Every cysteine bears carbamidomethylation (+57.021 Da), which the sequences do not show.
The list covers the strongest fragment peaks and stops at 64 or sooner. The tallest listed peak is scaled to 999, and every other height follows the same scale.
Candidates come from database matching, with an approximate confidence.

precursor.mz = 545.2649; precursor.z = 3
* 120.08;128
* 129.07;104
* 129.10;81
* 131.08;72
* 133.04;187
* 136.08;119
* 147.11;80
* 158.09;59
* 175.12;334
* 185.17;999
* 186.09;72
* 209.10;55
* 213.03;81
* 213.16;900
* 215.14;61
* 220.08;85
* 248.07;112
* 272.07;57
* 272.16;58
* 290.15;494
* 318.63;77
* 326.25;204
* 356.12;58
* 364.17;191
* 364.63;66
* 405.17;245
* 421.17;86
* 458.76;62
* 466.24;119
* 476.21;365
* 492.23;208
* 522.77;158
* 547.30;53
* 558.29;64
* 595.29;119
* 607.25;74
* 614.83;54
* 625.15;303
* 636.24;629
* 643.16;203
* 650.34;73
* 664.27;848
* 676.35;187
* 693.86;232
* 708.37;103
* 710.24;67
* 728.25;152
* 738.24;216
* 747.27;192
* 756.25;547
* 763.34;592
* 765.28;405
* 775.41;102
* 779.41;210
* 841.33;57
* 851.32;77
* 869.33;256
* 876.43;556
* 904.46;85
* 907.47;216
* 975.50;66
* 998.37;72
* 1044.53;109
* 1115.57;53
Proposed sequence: SCSALAHQALEGSFR
Match confidence: 0.99
Modifications: only the fixed ones; Calculated mass: 1632.7678 Da; Explained intensity: 20%; Cleavages seen: 11 of 14; Organism: Equus caballus; Order not shown by the fragments: S1-C2, G12-F14
Assigned peaks:
m/z 120.08: imm(F)
m/z 133.04: imm(C(cam))
m/z 158.09: y1-NH3
m/z 175.12: y1
m/z 220.08: a2
m/z 248.07: b2
m/z 364.17: b7++
m/z 466.24: y4
m/z 522.77: y9++
m/z 558.29: y10++
m/z 595.29: y5
m/z 614.83: y11++
m/z 650.34: y12++
m/z 693.86: y13++
m/z 708.37: y6
m/z 779.41: y7
m/z 907.47: y8
m/z 1044.53: y9
m/z 1115.57: y10

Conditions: Sample: Equus caballus. Experimental condition: material: airway mucus from bronchoalveolar lavage fluid; extract: Alcian Blue precipitated mucus pellet, FASP tryptic digest. Enzymatic digestion was performed using trypsin. Fragment spectra were generated by HCD and measured on Q Exactive HF.